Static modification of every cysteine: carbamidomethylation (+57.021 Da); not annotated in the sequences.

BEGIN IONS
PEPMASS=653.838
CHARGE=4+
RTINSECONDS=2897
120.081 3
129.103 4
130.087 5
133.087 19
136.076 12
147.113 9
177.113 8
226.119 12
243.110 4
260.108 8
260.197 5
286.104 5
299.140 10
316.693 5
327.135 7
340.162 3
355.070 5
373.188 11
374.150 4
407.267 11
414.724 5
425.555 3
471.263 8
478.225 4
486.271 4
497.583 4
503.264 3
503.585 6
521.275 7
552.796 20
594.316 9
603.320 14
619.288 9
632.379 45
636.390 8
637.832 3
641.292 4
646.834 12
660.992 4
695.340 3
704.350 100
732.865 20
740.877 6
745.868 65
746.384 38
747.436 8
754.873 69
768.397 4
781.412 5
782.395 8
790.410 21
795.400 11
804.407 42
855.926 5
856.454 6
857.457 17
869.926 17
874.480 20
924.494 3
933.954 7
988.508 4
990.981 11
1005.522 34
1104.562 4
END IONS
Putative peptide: RIRGESELYTSDTVMQNPQFIK
Posterior probability: 0.99
PTMs: none
Elemental formula: C113H182N32O37S
Bonds covered: 14 of 21
Organism: Homo sapiens
Peak labels:
Imm-F: 120.081
y1-H2O: 129.103
y1-NH3: 130.087
Imm-Y: 136.076
y1: 147.113
internal-PQ: 226.119
internal-QN: 243.110
internal-MQ: 260.108
y2: 260.197
y5^2+: 316.693
internal-QNP: 340.162
internal-PQF: 373.188
internal-MQN: 374.150
y3: 407.267
b7^2+: 414.724
b8^2+: 471.263
internal-PQFI: 486.271
y8^2+: 503.264
b13^3+: 503.585
b9^2+: 552.796
b10-H2O^2+: 594.316
b10^2+: 603.320
y5: 632.379
b11-H2O^2+: 637.832
b11^2+: 646.834
b17^3+: 660.992
b12-H2O^2+: 695.340
b12^2+: 704.350
b13-H2O^2+: 745.868
b13^2+: 754.873
b14-H2O^2+: 795.400
b14^2+: 804.407
y7-NH3: 857.457
b15^2+: 869.926
y7: 874.480
b8-NH3: 924.494
b16^2+: 933.954
b17^2+: 990.981
y8: 1005.522

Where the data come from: This one is from Homo sapiens. The digestion used trypsin. The fragments were produced by HCD.